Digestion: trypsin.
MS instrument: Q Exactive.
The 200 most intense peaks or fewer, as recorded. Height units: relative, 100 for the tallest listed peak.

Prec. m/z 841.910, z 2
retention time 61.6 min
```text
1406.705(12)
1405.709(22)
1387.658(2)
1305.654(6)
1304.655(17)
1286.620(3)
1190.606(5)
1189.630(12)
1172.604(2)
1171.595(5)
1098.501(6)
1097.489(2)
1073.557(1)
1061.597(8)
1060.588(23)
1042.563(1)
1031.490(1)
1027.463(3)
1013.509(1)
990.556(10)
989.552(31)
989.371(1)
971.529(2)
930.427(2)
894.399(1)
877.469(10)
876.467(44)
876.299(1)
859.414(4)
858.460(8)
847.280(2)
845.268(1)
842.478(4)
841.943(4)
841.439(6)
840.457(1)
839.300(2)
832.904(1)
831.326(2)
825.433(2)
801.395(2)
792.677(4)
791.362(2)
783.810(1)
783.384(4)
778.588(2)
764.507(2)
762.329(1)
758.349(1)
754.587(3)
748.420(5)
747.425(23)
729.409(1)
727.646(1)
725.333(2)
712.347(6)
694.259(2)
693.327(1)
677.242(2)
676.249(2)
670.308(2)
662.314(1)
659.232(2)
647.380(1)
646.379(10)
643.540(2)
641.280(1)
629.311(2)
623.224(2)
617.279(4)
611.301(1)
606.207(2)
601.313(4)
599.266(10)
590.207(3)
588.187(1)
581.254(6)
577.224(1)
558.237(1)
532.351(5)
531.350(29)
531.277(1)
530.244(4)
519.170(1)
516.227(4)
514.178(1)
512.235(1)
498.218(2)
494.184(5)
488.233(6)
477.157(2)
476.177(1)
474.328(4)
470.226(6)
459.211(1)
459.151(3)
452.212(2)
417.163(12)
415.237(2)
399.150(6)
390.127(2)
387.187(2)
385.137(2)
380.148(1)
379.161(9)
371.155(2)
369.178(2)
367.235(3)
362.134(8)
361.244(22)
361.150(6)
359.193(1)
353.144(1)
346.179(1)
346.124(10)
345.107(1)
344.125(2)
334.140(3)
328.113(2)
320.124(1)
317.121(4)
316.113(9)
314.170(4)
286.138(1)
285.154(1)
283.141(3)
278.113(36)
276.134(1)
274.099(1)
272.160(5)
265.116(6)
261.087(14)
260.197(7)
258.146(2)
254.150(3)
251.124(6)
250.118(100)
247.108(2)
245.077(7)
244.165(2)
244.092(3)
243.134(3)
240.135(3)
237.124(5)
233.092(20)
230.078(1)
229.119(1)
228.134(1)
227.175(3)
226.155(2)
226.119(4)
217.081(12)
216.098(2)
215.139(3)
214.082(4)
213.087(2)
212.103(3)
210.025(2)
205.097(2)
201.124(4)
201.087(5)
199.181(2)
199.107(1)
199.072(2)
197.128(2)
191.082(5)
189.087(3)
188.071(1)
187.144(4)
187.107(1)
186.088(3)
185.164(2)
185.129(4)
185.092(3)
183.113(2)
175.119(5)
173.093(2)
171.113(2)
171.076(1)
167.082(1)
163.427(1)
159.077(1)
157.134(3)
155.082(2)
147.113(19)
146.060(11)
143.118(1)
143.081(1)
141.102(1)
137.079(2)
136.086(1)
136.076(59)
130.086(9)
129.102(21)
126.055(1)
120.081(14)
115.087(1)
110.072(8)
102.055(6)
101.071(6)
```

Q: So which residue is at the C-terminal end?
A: K = lysine.

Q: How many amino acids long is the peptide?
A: It has 15 residues.

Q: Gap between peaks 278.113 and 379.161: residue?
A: Between the peaks lies a gap of 101.048, matching threonine (T), for which the residue mass is 101.048.

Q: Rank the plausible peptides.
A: NYTDEAIETDGLTIK (high)

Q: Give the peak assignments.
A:
ion	m/z
Imm-E	102.055
y1-H2O	129.102
y1-NH3	130.086
Imm-Y	136.076
Imm-Y isotope	137.079
internal GL-CO	143.118
y1	147.113
internal AI-CO	157.134
internal GL	171.113
internal EA-CO	173.093
internal AI	185.129
internal LT-CO	187.144
internal TD-CO	189.087
internal LT-H2O	197.128
internal TD-H2O	199.072
internal EA	201.087
internal LT	215.139
internal TD	217.081
internal YT-CO	237.124
internal IE	243.134
internal DE	245.077
internal YT-H2O	247.108
a2	250.118
a2 isotope	251.124
internal GLT-H2O	254.150
y2	260.197
b2-NH3	261.087
internal YT	265.116
internal GLT	272.160
b2	278.113
internal DGL	286.138
internal EAI	314.170
internal DEA	316.113
internal TDE-H2O	328.113
internal TDE	346.124
b3-H2O	361.150
y3	361.244
b3-NH3	362.134
b3	379.161
internal YTD	380.148
internal TDGL	387.187
internal TDEA	417.163
internal IETD	459.211
y4	474.328
b4-H2O	476.177
b4-NH3	477.157
b4	494.184
y5	531.350
y5 isotope	532.351
b5-NH3	606.207
y6	646.379
y6 isotope	647.380
b6-NH3	677.242
y7-H2O	729.409
y7	747.425
p-H2O 2+	832.904
y8-H2O	858.460
y8	876.467
y8 isotope	877.469
y9	989.552
y9 isotope	990.556
y10	1060.588
y10 isotope	1061.597
y11	1189.630
y12	1304.655
y12 isotope	1305.654
y13	1405.709
y13 isotope	1406.705

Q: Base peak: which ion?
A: That peak, m/z 250.118, is a2: the first 2 residues (NY), charge 1+, minus CO.

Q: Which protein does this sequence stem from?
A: Proteasome 20S subunit alpha 7 (PSMA7, A0A8D0W8K3), residues 175 to 189 (other genes whose proteins hold it: 1).

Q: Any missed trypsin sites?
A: No missed cleavages.

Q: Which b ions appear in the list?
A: b2, b3 and b4.